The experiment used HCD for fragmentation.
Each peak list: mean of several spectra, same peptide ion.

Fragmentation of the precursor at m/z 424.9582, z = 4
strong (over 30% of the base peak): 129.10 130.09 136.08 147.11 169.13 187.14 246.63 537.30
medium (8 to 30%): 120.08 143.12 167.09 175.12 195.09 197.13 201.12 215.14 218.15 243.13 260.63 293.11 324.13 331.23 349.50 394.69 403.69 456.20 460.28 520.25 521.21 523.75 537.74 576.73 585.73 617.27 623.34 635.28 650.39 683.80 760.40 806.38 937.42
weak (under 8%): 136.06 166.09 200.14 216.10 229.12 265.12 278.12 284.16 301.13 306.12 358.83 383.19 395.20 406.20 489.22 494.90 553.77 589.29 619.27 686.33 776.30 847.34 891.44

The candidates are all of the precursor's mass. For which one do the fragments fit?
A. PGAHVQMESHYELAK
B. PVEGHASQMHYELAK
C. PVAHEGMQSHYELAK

The peptide is PVEGHASQMHYELAK (B). Matched b and y ions per candidate: 12 for A, 22 for B and 14 for C.

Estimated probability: 99%
Interpreted peaks:
y1-H2O	129.10
y1-NH3	130.09
Imm-Y	136.08
y1	147.11
internal GH-CO	167.09
a2	169.13
internal GH	195.09
b2	197.13
y2-H2O	200.14
y2-NH3	201.12
internal EL-CO	215.14
internal SQ	216.10
y2	218.15
internal VE	229.12
internal EL	243.13
b5++	260.63
internal YE-CO	265.12
internal YE	293.11
internal HY	301.13
internal EGH-H2O	306.12
internal EGH	324.13
y3	331.23
b10+++	358.83
b4	383.19
b8-H2O++	394.69
b8++	403.69
internal YEL	406.20
b12+++	456.20
y4	460.28
b5	520.25
b10++	537.74
y9++	553.77
y10++	589.29
b11++	619.27
y5	623.34
b12++	683.80
y12++	686.33
y6	760.40
b8	806.38
y7	891.44
b9	937.42